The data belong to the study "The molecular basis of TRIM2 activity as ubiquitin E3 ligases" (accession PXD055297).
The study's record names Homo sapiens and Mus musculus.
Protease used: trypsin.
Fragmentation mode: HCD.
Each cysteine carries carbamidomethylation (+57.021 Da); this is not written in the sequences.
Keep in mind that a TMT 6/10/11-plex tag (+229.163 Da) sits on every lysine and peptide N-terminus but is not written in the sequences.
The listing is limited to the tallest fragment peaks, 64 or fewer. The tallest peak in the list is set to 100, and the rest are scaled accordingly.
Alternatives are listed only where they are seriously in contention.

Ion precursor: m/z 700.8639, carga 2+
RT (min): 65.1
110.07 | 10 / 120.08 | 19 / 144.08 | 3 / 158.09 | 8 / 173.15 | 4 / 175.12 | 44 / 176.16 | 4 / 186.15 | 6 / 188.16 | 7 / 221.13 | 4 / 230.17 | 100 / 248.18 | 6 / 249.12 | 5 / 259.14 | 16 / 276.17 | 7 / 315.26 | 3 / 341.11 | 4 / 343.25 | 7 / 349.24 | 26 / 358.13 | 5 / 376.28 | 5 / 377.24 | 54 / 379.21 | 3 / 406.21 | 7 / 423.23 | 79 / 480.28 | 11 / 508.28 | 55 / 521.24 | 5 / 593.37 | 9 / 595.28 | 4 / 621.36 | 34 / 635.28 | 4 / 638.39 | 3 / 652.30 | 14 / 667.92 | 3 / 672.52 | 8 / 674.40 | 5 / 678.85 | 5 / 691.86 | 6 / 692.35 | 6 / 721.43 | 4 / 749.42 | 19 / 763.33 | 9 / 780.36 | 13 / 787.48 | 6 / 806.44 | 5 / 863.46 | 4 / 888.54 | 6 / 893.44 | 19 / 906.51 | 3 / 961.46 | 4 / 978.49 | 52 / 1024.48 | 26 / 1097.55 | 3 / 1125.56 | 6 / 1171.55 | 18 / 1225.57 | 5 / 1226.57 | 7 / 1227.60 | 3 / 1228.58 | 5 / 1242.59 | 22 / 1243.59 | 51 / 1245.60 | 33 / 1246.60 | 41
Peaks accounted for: 230.17 whole tag, 423.23 y3, 508.28 b2, 377.24 b1, 978.49 b7, 175.12 y1, 621.36 b3, 1024.48 y9, 349.24 a1, 120.08 Imm-F, 749.42 b4, 893.44 y8, 259.14 y2-NH3, 652.30 y6, 780.36 y7, 480.28 a2, 763.33 y7-NH3, 593.37 a3, 158.09 y1-NH3, 276.17 y2, 406.21 y3-NH3, 692.35 prec-NH3^2, 1125.56 b8, 691.86 prec-H2O^2, 249.12 int(FT), 806.44 b5, 521.24 y4-NH3, 358.13 int(QGGD), 635.28 y6-NH3, 221.13 int(FT-CO), 961.46 b7-NH3, 721.43 a4, 595.28 y5, 863.46 b6
What it could be:
1) FMIQGGDFTR	0.99
Molecular formula: C60[13C]4H98N15[15N]O17S
Precursor mass error: +0.8 ppm
Backbone bonds with an ion: 9 of 9
Observed mass: 1399.713 Da
Specificity: one end was not made by the enzyme
Residues whose order the peaks leave open: none